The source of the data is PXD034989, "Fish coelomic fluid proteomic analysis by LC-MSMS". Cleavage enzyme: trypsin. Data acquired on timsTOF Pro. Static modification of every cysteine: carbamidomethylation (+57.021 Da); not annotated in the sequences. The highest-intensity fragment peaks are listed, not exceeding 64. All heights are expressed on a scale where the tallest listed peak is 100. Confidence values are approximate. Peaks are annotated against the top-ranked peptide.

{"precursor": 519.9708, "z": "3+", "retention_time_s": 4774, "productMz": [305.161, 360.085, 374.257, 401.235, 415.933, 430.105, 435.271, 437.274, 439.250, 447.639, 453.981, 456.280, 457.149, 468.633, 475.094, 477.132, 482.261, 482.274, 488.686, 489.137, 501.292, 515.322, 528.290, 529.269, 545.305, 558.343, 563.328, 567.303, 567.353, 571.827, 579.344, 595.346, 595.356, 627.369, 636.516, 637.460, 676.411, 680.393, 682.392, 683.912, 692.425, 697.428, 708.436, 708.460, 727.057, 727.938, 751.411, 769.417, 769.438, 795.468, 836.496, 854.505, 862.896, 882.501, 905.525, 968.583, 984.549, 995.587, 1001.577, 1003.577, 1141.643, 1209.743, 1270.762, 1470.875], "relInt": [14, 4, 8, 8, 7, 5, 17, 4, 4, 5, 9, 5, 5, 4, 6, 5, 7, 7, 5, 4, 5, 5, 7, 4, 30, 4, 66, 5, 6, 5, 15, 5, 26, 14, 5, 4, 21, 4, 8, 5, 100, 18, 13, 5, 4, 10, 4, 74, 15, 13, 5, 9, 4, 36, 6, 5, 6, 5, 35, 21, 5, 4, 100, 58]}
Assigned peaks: 435.271 -> y3 +IFR, 563.328 -> y4 +Q, 676.411 -> y5 +I, 1001.577 -> y8 +PDL, 501.292 -> y8 2+, 579.344 -> y9 2+ +R, 1270.762 -> y10 +L, 692.425 -> y11 2+ +I, 1470.875 -> y12 +S, 401.235 -> b4, 769.417 -> b7 +RPD, 882.501 -> b8 +L, 995.587 -> b9 +I, 305.161 -> y2-NH3, 984.549 -> y8-NH3, 627.369 -> y10-NH3 2+, 683.912 -> y11-NH3 2+, 751.411 -> b7-H2O, 854.505 -> a8, 482.274 -> int LRPD, 680.393 -> int PDLIQI
Suggested sequence: SSILRPDLIQIFR
ID confidence: secure, 99%
Modified residues: none
Calculated mass: 1556.9039 Da
Precursor error: -8.5 ppm
Bonds covered: 9 of 12
Measured neutral mass: 1556.891 Da